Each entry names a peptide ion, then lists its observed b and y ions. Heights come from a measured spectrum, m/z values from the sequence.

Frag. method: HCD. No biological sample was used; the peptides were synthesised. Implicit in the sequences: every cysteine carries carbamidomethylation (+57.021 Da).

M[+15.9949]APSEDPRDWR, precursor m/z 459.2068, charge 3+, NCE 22
175.119	1	y1
219.080	11	b2
361.198	15	y2
365.193	100	y5 2+
476.225	1	y3
487.228	1	y7 2+
508.211	1	b9 2+
530.744	2	y8 2+
532.207	1	b5
579.270	56	y9 2+
614.789	4	y10 2+
647.234	11	b6
729.379	1	y5

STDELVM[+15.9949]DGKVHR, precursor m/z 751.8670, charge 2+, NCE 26
175.119	59	y1
189.087	11	b2
304.114	17	b3
312.178	59	y2
411.246	43	y3
429.716	7	y7 2+
433.157	70	b4
479.250	22	y8 2+
535.792	36	y9 2+
539.341	9	y4
546.241	57	b5
596.363	79	y5
600.314	64	y10 2+
645.309	32	b6
657.827	53	y11 2+
708.351	16	y12 2+
711.390	55	y6
792.344	14	b7
858.425	100	y7
907.371	16	b8
957.493	88	y8
1070.578	26	y9
1092.488	6	b10
1191.556	17	b11
1199.620	7	y10
1314.647	10	y11
1328.615	22	b12

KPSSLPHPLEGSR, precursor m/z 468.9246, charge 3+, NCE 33
157.097	5	b3 2+
175.119	10	y1
226.155	8	b2
262.151	1	y2
281.153	1	y5 2+
313.187	1	b3
319.172	19	y3
329.680	66	y6 2+
374.211	12	b7 2+
398.209	8	y7 2+
400.219	1	b4
422.737	1	b8 2+
446.735	31	y8 2+
448.215	38	y4
479.279	1	b9 2+
503.277	4	y9 2+
513.303	19	b5
543.801	1	b10 2+
546.793	7	y10 2+
561.299	28	y5
572.311	2	b11 2+
590.309	23	y11 2+
610.356	12	b6
638.836	47	y12 2+
658.352	100	y6
747.415	11	b7
795.411	9	y7
892.464	47	y8
1005.548	1	y9
1092.580	3	y10
1179.612	2	y11

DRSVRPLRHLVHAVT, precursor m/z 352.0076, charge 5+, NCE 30
110.071	67	H immonium
120.066	28	y1
272.135	2	b2
307.672	10	b5 2+
327.530	5	b8 3+
359.167	1	b3
373.216	15	b9 3+
410.911	22	b10 3+
412.741	3	b7 2+
443.934	53	b11 3+
489.620	100	b12 3+
490.791	11	b8 2+
513.299	12	b13 3+
559.320	3	b9 2+
615.863	5	b10 2+
665.397	11	b11 2+
733.926	1	b12 2+

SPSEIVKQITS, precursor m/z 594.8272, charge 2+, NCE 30
106.050	16	y1
185.092	69	b2
207.098	100	y2
272.124	21	b3
320.182	4	y3
401.167	60	b4
435.240	20	b8 2+
448.240	11	y4
491.782	11	b9 2+
514.251	48	b5
542.306	38	b10 2+
551.311	36	y10 2+
576.335	51	y5
613.319	36	b6
675.404	58	y6
741.414	23	b7
788.488	32	y7
869.473	51	b8
917.530	15	y8
982.557	47	b9
1004.562	35	y9